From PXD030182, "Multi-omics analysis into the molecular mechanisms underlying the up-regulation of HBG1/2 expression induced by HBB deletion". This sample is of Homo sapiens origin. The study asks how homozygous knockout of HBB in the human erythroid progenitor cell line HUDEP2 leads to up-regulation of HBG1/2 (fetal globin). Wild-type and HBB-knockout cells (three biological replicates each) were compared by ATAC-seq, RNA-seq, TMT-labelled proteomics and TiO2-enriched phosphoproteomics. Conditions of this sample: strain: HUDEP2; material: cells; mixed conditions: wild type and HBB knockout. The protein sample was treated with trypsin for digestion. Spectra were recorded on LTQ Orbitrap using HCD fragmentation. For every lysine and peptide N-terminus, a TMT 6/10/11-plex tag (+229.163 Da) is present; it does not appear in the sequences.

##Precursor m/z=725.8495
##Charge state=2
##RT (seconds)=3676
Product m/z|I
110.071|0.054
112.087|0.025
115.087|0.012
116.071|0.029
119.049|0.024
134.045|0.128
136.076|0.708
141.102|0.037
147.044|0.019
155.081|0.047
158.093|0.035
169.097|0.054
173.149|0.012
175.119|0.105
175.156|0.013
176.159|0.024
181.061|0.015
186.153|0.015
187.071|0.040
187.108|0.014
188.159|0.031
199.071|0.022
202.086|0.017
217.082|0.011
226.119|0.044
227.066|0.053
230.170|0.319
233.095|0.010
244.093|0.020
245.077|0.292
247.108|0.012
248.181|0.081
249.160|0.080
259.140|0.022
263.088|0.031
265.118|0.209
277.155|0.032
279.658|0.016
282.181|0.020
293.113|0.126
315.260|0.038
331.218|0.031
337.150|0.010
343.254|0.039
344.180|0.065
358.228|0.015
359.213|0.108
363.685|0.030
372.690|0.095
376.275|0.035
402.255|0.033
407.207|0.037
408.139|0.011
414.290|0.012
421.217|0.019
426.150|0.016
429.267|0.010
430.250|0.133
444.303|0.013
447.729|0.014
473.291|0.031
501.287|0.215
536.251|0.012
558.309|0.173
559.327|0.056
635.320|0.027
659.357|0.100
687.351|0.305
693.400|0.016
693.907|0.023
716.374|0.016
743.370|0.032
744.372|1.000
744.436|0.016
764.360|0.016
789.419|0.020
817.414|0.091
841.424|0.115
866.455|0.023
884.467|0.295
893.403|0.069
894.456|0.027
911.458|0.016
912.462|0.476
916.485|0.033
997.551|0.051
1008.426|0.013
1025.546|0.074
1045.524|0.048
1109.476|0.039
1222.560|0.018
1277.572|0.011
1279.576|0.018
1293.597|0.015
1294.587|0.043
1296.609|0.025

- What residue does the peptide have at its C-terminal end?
  Aspartate (D).

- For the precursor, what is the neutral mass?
  It comes to 1449.684 Da, via (m/z − 1.00728) × 2.

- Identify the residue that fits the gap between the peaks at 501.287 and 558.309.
  The interval measures 57.022 and matches glycine (G), residue mass 57.021.

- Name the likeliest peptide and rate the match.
  EAAGEGPALYED
Confidence: very high

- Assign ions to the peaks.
  134.05 [y(1)], 136.08 [imm(Y)], 141.10 [int PA-28], 155.08 [int GP], 169.10 [int PA], 187.07 [int GE], 226.12 [int GPA], 230.17 [intact tag], 244.09 [int GEG], 245.08 [y(2)-18], 249.16 [int LY-28], 263.09 [y(2)], 265.12 [int YE-28], 277.16 [int LY], 282.18 [int PAL], 293.11 [int YE], 331.22 [a(1)], 359.21 [b(1)], 402.26 [a(2)], 408.14 [y(3)-18], 426.15 [y(3)], 430.25 [b(2)], 473.29 [a(3)], 501.29 [b(3)], 558.31 [b(4)], 659.36 [a(5)], 687.35 [b(5)], 716.37 [a(6)], 744.37 [b(6)], 841.42 [b(7)], 884.47 [a(8)], 894.46 [b(8)-18], 912.46 [b(8)], 997.55 [a(9)], 1025.55 [b(9)]

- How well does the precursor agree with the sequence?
  The m/z should be 725.8486 in theory, so the error is +1.2 ppm.

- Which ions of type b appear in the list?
  b1, b2, b3, b4, b5, b6, b7, b8 and b9.

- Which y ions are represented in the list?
  y1, y2 and y3.

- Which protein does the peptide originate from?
  DNA repair nuclease/redox regulator APEX1 (APEX1, P27695), residues 36 to 47.